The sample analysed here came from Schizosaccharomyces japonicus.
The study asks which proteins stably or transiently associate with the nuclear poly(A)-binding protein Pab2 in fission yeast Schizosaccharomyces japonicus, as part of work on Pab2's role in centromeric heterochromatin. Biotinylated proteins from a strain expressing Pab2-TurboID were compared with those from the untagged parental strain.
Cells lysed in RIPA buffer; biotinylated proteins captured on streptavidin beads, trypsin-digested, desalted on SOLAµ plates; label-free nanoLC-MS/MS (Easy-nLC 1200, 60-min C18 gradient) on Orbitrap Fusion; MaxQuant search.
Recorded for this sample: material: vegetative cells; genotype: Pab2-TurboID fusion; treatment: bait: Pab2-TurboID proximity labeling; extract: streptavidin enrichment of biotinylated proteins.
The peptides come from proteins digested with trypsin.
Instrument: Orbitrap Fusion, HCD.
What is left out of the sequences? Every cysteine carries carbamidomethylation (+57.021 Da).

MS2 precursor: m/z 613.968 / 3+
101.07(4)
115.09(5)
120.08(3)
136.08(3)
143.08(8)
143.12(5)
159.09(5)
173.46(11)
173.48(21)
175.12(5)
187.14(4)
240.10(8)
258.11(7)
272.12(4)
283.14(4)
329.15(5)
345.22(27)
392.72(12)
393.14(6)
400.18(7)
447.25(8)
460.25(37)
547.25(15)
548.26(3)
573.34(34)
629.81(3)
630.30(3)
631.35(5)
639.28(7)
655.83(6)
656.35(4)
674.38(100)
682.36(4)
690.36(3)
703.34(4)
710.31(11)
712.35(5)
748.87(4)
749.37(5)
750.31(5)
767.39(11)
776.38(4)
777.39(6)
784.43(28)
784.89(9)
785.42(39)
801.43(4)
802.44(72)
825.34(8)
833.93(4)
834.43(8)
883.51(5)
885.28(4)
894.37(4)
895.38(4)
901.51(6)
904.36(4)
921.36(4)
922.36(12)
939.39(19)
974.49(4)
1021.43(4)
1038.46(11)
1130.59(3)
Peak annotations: y1+ +R (175.12); y3+ +GL (345.22); y4+ +D (460.25); y5+ +I (573.34); y6+ +T (674.38); y7+ +Q (802.44); y8+ +V (901.51); y10+ +DN (1130.59); y13++ +QFY (784.89); b2+ +AA (143.08); b3+ +E (272.12); b4+ +Q (400.18); b5+ +F (547.25); b6+ +Y (710.31); b7+ +D (825.34); b8+ +N (939.39); b9+ +V (1038.46); y7-H2O+ (784.43); y7-NH3+ (785.42); y7-H2O++ (392.72); y8-H2O+ (883.51); y12-NH3++ (712.35); y13-NH3++ (776.38); b8-NH3+ (922.36); b9-NH3+ (1021.43); a2+ (115.09); int EQ-H2O (240.10); int EQ (258.11); int AEQ (329.15); int YDN (393.14); Q immonium (101.07); F immonium (120.08); Y immonium (136.08)
Proposed peptide: AAEQFYDNVQTIDGLR
Reliability: almost certain, 99%
Mods: none
Theoretical neutral mass: 1838.8799 Da
Share of listed intensity explained: 76%
Cleavages seen: 13 of 15
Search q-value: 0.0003
Protein match: RNA-binding protein (rmn1, B6K5G4)
Protein's organism: Schizosaccharomyces japonicus
Residues the ladder does not order: G14-L15